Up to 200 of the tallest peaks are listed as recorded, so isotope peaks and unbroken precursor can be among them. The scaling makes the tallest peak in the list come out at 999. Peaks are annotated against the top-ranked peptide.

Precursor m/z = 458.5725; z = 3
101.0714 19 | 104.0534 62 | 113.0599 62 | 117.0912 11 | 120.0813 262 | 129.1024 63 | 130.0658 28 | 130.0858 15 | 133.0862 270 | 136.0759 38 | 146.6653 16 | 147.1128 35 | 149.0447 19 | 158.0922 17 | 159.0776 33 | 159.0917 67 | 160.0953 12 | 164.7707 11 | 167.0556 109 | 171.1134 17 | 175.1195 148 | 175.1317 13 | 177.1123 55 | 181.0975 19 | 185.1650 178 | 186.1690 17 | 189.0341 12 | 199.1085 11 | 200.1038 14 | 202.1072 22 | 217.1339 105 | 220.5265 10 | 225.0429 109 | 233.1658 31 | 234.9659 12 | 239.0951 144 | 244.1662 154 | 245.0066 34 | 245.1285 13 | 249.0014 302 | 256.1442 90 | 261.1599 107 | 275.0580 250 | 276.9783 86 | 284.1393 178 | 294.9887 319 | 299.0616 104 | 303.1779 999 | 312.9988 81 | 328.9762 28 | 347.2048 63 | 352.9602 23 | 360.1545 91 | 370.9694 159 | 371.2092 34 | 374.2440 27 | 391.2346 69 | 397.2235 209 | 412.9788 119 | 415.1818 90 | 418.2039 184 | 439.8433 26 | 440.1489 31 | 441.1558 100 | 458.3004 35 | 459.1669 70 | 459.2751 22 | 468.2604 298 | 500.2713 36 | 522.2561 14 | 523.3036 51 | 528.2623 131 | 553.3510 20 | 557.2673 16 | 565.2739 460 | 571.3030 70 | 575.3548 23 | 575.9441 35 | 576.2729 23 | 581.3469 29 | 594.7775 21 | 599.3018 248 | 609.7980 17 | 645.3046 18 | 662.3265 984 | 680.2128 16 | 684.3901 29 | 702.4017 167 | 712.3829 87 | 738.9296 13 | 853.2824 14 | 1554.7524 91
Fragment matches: 175.1195 = y1 +R, 303.1779 = y2 +Q, 418.2039 = y3 +D, 565.2739 = y4 +F, 662.3265 = y5 +P, 415.1818 = b3 +MPW, 528.2623 = b4 +L, 599.3018 = b5 +A, 712.3829 = b6 +L, 158.0922 = y1-17, 645.3046 = y5-17, 500.2713 = a4, 571.3030 = a5, 684.3901 = a6, 217.1339 = internal PF-28, 245.1285 = internal PF, 256.1442 = internal PW-28, 284.1393 = internal PW, 360.1545 = internal PFD, 371.2092 = internal WLA, 397.2235 = internal PWL, 468.2604 = internal PWLA, 581.3469 = internal PWLAL, 101.0714 = immonium Q, 104.0534 = immonium M, 120.0813 = immonium F, 159.0917 = immonium W, 160.0953 = immonium W+i
Candidate: MPWLALPFDQR
Confidence: 99%
Modified residues: none
Chemical formula: C65H96N16O15S
Error: -0.4 ppm
Protein match: Tryparedoxin (O77404)
Location: 84-94
Neutral mass: 1372.696 Da
Residues the ladder does not order: M1-W3

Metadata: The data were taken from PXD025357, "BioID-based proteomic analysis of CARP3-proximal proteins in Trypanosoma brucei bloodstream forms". The sample comes from Trypanosoma brucei. Proteolytic enzyme: trypsin. Instrument of acquisition: Q Exactive. Fragment m/z values are singly charged equivalents where a charge could be assigned, and as recorded otherwise.